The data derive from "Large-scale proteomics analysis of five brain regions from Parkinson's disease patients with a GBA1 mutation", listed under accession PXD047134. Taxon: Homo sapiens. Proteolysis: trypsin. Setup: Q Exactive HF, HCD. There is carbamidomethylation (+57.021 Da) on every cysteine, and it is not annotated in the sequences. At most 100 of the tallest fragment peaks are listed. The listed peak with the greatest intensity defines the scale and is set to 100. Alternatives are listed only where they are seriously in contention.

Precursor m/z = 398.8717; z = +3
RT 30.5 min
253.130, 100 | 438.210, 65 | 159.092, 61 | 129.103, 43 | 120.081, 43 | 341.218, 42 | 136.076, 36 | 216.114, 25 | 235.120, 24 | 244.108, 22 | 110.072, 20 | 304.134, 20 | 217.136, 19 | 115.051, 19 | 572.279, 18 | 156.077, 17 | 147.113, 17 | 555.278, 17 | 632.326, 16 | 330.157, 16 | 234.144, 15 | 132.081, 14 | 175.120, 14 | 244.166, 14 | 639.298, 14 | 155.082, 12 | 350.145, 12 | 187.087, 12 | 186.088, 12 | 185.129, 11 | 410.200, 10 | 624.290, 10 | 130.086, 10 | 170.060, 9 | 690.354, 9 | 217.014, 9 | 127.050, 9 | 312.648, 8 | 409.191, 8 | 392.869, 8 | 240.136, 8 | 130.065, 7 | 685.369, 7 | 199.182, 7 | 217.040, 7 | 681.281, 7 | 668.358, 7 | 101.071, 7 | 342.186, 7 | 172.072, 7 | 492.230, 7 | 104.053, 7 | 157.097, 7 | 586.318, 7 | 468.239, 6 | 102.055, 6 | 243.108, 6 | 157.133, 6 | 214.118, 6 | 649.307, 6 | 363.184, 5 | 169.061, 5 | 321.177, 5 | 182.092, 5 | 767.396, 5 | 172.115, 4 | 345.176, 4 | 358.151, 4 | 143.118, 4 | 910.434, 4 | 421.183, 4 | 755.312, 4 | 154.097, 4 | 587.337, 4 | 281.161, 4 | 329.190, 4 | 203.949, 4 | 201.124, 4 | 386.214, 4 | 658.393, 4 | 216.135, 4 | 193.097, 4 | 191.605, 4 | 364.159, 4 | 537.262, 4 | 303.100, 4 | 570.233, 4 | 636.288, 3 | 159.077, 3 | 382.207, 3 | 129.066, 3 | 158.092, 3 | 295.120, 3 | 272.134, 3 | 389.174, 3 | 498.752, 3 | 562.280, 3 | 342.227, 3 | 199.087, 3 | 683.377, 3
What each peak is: 101.071 [a1]; 102.055 [imm. E]; 120.081 [imm. F]; 129.103 [y1-H2O]; 130.086 [y1-NH3]; 147.113 [y1]; 182.092 [b2-H2O]; 216.135 [y2-H2O]; 234.144 [y2]; 281.161 [b3-H2O]; 345.176 [y3-H2O]; 363.184 [y3]; 392.869 [p-H2O+++]; 410.200 [b4-H2O]; 492.230 [y4]; 639.298 [y5]; 685.369 [b6-H2O]; 767.396 [y6]
Top hit: QAVEKFEESK, fairly high, 90%
Precursor mass error: +0.4 ppm
Intensity explained: 18%
Bond coverage: 6 of 9
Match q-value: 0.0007
Species: Homo sapiens
Measured neutral mass: 1193.593 Da